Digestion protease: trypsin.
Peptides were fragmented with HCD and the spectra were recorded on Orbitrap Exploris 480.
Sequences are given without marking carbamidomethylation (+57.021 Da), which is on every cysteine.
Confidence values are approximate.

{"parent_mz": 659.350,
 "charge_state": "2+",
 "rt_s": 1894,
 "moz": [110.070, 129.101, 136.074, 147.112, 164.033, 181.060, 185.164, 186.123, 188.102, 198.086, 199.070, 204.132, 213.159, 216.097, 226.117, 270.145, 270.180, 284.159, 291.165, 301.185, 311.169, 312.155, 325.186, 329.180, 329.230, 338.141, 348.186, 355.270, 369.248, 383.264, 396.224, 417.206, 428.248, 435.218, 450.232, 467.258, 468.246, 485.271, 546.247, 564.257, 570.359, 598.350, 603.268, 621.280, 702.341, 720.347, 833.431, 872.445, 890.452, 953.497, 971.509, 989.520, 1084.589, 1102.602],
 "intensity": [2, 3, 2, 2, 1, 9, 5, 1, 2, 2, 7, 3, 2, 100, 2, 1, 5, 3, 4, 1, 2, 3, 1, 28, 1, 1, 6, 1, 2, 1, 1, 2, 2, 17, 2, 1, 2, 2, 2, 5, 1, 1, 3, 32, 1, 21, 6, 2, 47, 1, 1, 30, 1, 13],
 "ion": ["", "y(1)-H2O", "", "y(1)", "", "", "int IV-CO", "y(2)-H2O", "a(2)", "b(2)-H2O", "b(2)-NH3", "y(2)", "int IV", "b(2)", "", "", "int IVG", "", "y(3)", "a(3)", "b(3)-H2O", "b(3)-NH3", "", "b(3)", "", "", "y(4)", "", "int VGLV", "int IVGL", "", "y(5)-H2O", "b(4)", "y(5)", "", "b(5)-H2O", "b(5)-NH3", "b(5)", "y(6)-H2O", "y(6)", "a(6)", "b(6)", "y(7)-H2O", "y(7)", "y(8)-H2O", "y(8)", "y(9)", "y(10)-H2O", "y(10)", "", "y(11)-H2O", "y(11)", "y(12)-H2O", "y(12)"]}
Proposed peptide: SQIVGLVGESGSGK
Match confidence: 0.99
Formula: C55H96N16O21
Calculated monoisotopic mass: 1316.6936 Da
Intensity explained: 93%
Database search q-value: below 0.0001
Stretches of unproven order: S1-Q2